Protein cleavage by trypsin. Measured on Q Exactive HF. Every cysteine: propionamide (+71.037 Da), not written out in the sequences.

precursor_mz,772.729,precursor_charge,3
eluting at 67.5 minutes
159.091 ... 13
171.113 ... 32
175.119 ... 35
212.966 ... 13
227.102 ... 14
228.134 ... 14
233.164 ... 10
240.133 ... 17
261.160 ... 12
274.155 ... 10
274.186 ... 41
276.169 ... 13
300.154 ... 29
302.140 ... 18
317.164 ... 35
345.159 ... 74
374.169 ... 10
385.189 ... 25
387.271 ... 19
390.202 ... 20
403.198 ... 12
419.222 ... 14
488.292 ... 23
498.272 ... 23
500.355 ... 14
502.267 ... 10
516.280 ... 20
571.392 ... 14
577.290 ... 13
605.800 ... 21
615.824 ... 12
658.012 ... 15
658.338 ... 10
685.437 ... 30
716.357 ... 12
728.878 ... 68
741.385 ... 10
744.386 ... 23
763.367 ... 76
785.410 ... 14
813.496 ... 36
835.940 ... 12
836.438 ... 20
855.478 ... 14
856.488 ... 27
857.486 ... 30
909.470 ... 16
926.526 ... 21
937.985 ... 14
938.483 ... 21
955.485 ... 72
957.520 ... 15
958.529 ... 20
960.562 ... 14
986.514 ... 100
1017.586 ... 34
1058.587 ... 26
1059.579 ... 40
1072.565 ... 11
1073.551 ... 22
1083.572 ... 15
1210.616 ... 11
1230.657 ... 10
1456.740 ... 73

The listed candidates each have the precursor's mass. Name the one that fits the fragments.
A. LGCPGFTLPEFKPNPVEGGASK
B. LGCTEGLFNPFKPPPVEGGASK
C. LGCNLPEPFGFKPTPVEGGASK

Candidate A.

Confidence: confident, 99%
Peak identities: 419.222 is y5, 744.386 is y8, 955.485 is y10, 1083.572 is y11, 1230.657 is y12, 615.824 is y12++, 1456.740 is y14, 728.878 is y14++, 785.410 is y15++, 835.940 is y16++, 909.470 is y17++, 937.985 is y18++, 986.514 is y19++, 658.012 is y19+++, 1073.551 is y20++, 171.113 is b2, 345.159 is b3, 317.164 is a3, 374.169 is int(PEF), 403.198 is int(PGFT), 502.267 is int(PEFK), 516.280 is int(PGFTL), 836.438 is y16++ iso1, 938.483 is y18++ iso1